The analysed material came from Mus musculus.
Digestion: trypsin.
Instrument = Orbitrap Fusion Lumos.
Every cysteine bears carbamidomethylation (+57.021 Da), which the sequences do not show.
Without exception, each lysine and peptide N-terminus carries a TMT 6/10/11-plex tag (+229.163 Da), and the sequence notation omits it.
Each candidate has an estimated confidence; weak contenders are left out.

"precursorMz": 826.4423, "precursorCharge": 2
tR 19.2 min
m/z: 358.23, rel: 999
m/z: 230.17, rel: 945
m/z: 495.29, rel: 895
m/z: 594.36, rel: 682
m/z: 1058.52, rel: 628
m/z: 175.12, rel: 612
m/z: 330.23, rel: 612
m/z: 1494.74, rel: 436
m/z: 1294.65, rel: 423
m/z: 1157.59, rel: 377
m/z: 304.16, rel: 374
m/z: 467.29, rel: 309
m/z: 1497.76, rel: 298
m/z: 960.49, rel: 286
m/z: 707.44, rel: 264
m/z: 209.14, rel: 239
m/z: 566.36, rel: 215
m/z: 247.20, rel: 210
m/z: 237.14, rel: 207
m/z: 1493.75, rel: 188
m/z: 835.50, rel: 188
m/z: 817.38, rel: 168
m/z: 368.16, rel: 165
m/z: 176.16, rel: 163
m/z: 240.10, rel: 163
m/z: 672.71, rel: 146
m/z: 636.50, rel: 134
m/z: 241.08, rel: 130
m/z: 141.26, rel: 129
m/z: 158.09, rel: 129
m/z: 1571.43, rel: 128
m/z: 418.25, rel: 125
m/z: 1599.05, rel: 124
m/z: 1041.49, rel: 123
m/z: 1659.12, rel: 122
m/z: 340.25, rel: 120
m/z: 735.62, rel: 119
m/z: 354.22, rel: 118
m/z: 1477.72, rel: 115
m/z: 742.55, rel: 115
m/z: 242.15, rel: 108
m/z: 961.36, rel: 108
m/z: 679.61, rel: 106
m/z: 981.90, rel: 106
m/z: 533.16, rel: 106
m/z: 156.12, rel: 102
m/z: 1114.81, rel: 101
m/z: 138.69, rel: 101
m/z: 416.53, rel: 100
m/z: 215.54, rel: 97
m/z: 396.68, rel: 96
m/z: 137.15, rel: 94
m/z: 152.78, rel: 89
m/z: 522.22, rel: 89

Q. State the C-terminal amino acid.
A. R, arginine.

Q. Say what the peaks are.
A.
mz,ion
158.09,y1-NH3
175.12,y1
209.14,HV-CO internal
230.17,tag ion
237.14,HV internal
242.15,LQ internal
304.16,y2
330.23,a1
358.23,b1
418.25,b5++
467.29,a2
495.29,b2
566.36,a3
594.36,b3
707.44,b4
817.38,y6
835.50,b5
1041.49,y8-NH3
1058.52,y8
1157.59,y9
1294.65,y10

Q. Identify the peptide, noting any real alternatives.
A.
* QHVLQQQQEER	99%

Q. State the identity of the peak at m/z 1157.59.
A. The signal at m/z 1157.59 corresponds to y9, namely the last 9 residues (VLQQQQEER), charge 1+.

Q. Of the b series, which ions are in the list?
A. b1, b2, b3, b4 and b5.